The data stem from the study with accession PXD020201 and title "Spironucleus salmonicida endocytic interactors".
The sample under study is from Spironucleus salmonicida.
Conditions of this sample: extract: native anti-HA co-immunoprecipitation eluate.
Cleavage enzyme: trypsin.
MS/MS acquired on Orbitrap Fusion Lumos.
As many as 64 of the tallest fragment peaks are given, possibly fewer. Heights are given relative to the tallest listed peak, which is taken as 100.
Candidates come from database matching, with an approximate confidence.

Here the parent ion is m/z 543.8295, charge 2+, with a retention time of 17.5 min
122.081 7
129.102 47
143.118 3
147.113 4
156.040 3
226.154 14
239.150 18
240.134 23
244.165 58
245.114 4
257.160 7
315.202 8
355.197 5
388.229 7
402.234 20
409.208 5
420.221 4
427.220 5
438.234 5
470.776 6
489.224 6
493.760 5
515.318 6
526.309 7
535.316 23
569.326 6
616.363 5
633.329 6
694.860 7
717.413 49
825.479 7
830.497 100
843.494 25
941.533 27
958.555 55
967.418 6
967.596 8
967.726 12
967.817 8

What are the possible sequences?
{"KQITTISAPK": "high, 99%"}

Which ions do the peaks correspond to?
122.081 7 unassigned
129.102 47 y1-H2O
143.118 3 unassigned
147.113 4 y1
156.040 3 unassigned
226.154 14 y2-H2O
239.150 18 b2-H2O
240.134 23 b2-NH3
244.165 58 y2
245.114 4 unassigned
257.160 7 b2
315.202 8 y3
355.197 5 unassigned
388.229 7 unassigned
402.234 20 y4
409.208 5 unassigned
420.221 4 unassigned
427.220 5 unassigned
438.234 5 unassigned
470.776 6 b9++
489.224 6 unassigned
493.760 5 unassigned
515.318 6 y5
526.309 7 unassigned
535.316 23 p-NH3++
569.326 6 unassigned
616.363 5 y6
633.329 6 unassigned
694.860 7 unassigned
717.413 49 y7
825.479 7 b8-H2O
830.497 100 y8
843.494 25 b8
941.533 27 y9-NH3
958.555 55 y9
967.418 6 unassigned
967.596 8 unassigned
967.726 12 unassigned
967.817 8 unassigned

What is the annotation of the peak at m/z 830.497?
m/z 830.497 represents y8, namely the last 8 residues (ITTISAPK), charge 1+.